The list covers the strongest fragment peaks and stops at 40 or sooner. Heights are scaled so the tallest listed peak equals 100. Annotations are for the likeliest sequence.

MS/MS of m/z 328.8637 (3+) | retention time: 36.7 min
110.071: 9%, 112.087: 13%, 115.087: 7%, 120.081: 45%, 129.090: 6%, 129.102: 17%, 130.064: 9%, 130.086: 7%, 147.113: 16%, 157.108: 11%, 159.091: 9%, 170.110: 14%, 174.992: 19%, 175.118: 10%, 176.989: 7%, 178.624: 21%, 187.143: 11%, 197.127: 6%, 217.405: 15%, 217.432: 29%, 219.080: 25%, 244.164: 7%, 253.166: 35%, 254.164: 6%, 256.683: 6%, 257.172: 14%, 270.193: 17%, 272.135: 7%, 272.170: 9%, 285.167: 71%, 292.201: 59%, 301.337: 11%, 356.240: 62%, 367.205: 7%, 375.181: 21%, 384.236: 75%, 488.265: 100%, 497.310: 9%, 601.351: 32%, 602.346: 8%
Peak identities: 488.265: y4, 384.236: b3, 285.167: b2, 356.240: a3, 601.351: y5, 219.080: y2, 375.181: y3, 270.193: internal IR, 257.172: a2, 112.087: imm(R-NH3), 367.205: b3-NH3
Candidates, best first:
#1 RQVLIRPC (prob. 99%)
Mods: none; Share of listed intensity explained: 51%; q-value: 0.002; Protein: Small ribosomal subunit protein uS8 (Rps15a, P62245); Organism: Mus musculus; Peptide ends: one end was not made by the enzyme

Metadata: Species of origin: Mus musculus. Sample conditions: strain: C57BL/10J; extract: SDS lysate, MED FASP LysC and trypsin digest. Digestion protease: trypsin. The measurements used Q Exactive HF as the mass spectrometer and HCD for fragmentation.